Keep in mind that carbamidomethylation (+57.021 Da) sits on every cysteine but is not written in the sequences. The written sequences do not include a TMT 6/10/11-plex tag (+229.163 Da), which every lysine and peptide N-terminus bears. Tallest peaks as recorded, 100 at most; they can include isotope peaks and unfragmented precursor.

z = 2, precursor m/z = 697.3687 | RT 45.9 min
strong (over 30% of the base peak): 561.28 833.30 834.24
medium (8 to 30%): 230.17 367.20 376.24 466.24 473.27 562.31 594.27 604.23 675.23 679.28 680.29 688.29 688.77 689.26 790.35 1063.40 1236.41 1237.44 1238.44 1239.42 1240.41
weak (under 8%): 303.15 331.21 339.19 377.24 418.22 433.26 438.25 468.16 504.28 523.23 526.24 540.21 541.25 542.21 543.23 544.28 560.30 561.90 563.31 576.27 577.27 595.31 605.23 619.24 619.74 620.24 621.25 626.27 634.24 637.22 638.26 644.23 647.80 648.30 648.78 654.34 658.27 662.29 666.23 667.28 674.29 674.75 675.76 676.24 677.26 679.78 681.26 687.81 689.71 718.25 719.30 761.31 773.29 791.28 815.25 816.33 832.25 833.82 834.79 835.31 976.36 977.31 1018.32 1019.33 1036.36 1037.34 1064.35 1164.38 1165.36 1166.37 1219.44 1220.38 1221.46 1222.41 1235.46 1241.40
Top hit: TSGENDGQK
Probability: 0.99
Mods: only the fixed ones
Calculated monoisotopic mass: 1392.7251 Da
Intensity explained: 41%
Backbone bonds with an ion: 7 of 8
Protein match: Calmodulin regulator protein PCP4 (PCP4, P48539)
Location: 16-24
Protein's organism: Homo sapiens
Residues whose order the peaks leave open: G3-E4
Assigned peaks:
303.15 → a1
331.21 → b1
376.24 → y1
377.24 → y1 iso1
418.22 → b2
504.28 → y2
543.23 → y3-H2O
561.28 → y3
576.27 → a4
604.23 → b4
605.23 → b4 iso1
658.27 → y4-H2O
688.29 → p-H2O 2+
718.25 → b5
719.30 → b5 iso1
773.29 → y5-NH3
790.35 → y5
791.28 → y5 iso1
815.25 → b6-H2O
833.30 → b6
976.36 → y7
977.31 → y7 iso1
1018.32 → b8
1019.33 → b8 iso1
1063.40 → y8
1064.35 → y8 iso1

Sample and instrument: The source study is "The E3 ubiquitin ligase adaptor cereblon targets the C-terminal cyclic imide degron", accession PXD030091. The study's record names Homo sapiens and Bos taurus. The sample: strain: MM.1S; material: cells. The peptides come from proteins digested with trypsin. For these measurements the instrument was Orbitrap Fusion Lumos and fragmentation was done by CID. Fragment masses are of low resolution, good to about 0.5 m/z.